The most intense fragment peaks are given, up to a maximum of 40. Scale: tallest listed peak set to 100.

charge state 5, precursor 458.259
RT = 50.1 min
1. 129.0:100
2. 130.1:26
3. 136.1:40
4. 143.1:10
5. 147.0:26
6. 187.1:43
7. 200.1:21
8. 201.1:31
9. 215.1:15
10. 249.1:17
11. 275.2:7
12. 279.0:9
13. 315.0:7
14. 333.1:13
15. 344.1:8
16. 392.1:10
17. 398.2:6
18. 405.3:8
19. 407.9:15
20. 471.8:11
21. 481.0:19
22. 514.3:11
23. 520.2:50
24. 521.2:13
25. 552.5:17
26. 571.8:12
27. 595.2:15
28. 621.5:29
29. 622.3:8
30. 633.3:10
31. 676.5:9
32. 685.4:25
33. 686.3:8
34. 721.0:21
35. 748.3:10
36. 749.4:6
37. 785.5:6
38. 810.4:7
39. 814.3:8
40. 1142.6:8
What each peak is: 147.0 -> y(1) +K, 333.1 -> y(3) +GE, 814.3 -> y(7), 407.9 -> y(7)(2+), 1142.6 -> y(10) +NTL, 571.8 -> y(10)(2+), 685.4 -> y(12)(2+) +KV, 721.0 -> y(13)(2+) +A, 481.0 -> y(13)(3+), 514.3 -> y(14)(3+) +V, 552.5 -> y(15)(3+) +D, 405.3 -> b(3) +KLY, 520.2 -> b(4) +D, 633.3 -> b(5) +I, 748.3 -> b(6) +D, 129.0 -> y(1)-18, 315.0 -> y(3)-18, 676.5 -> y(12)-18(2+), 621.5 -> y(11)(2+) or b(11)-18(2+), 136.1 -> immonium Y, 521.2 -> b(4) 13C, 749.4 -> b(6) 13C
Best match: KLYDIDVAKVNTLIRPDGEK
Chance of being right: 0.99
Elemental formula: C102H171N27O32 | Calculated monoisotopic mass: 2286.2583 Da | Intensity explained: 64% | Bonds covered: 10 of 19 | From protein: Large ribosomal subunit protein uL23 (Rpl23a, P62751) | Location: 115-134 | Neutral mass: 2286.259 Da

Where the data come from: The sample derives from Mus musculus. Proteins were digested with trypsin. Recorded with HCD fragmentation (instrument: Orbitrap Fusion). Low-resolution MS/MS; allow 0.5 m/z on fragment masses.